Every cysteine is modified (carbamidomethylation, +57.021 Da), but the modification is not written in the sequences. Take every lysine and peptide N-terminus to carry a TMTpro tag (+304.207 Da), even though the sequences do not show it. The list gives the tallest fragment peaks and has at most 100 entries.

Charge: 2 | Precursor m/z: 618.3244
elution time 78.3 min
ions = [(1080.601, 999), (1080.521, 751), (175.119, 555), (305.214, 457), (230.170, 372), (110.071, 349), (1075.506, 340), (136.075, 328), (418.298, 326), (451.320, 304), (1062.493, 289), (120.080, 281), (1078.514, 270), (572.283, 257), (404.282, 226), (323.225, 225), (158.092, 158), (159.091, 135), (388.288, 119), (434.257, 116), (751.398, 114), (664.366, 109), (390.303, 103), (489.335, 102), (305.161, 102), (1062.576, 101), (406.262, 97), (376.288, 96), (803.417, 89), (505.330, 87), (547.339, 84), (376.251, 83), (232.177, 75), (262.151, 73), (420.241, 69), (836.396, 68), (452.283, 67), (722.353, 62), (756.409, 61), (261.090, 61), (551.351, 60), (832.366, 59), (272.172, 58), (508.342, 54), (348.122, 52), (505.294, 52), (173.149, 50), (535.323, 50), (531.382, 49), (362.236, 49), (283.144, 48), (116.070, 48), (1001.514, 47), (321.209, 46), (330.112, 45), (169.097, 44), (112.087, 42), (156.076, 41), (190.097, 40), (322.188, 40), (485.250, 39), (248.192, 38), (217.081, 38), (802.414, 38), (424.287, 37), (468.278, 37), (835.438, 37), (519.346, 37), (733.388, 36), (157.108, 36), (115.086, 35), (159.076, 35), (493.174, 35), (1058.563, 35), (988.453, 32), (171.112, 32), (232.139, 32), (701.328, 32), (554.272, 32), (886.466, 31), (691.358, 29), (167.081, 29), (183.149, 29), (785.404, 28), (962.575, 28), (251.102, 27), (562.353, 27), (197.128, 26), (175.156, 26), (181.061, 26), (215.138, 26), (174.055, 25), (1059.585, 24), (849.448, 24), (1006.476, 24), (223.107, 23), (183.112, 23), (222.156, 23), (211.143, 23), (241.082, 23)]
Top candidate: VMESYFR
Reliability: confident
Next best: none
Mods: only the fixed ones
Formula: C50[13C]7H87N11[15N]2O15S
Mass error: +0.1 ppm
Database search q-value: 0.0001
Taxon: Mus musculus
Fragment annotation: immonium R-NH3 at 112.09, immonium F at 120.08, immonium Y at 136.08, y1-H2O at 157.11, y1-NH3 at 158.09, y1 at 175.12, y2-NH3 at 305.16, cleaved tag at 305.21, y2 at 322.19, int MES-H2O at 330.11, int MES at 348.12, a1 at 376.29, b1 at 404.28, y3 at 485.25, b2 at 535.32, y4-H2O at 554.27, y4 at 572.28, b3 at 664.37, y5 at 701.33, b4-H2O at 733.39, b4 at 751.40, y6 at 832.37

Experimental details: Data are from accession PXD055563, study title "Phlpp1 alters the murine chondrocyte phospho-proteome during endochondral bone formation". Organism: Mus musculus. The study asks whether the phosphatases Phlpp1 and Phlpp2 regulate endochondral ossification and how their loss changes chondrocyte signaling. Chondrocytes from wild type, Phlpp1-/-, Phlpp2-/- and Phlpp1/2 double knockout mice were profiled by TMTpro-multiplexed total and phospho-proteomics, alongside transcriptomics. The proteins were cleaved with trypsin. Spectra were acquired on Orbitrap Fusion Lumos.